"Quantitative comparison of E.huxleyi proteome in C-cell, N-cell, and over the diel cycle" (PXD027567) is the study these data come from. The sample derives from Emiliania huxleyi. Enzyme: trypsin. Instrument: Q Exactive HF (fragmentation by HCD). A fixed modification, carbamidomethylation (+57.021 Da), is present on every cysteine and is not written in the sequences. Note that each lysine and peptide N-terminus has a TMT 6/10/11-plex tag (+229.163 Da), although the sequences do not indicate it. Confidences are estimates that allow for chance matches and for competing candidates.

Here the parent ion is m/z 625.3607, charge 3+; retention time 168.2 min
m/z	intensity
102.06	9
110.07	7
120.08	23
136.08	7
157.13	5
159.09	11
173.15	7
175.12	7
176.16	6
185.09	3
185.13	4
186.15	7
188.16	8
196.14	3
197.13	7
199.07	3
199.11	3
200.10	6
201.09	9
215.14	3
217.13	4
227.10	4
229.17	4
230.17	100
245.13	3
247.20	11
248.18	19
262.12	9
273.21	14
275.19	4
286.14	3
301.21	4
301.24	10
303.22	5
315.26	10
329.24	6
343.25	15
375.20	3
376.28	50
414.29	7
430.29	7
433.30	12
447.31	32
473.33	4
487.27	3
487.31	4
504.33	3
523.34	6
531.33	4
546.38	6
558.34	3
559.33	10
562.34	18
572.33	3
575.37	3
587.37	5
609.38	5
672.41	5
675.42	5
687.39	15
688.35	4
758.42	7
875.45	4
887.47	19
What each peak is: 376.28: y1 +K, 447.31: y2 +A, 562.34: y3 +D, 675.42: y4 +L, 343.25: b1 +L, 414.29: b2 +A, 558.34: b4 +SG, 687.39: b5 +E, 758.42: b6 +A, 887.47: b7 +E, 430.29: y2-NH3, 315.26: a1, 473.33: a3, 102.06: imm E, 230.17: intact tag
Rank 1: LASGEAELAQLDAK, probability 99%
Modifications: only the fixed ones
Calculated monoisotopic mass: 1873.0562 Da
Share of listed intensity explained: 50%
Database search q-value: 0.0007
Order not shown by the fragments: S3-G4, L8-Q10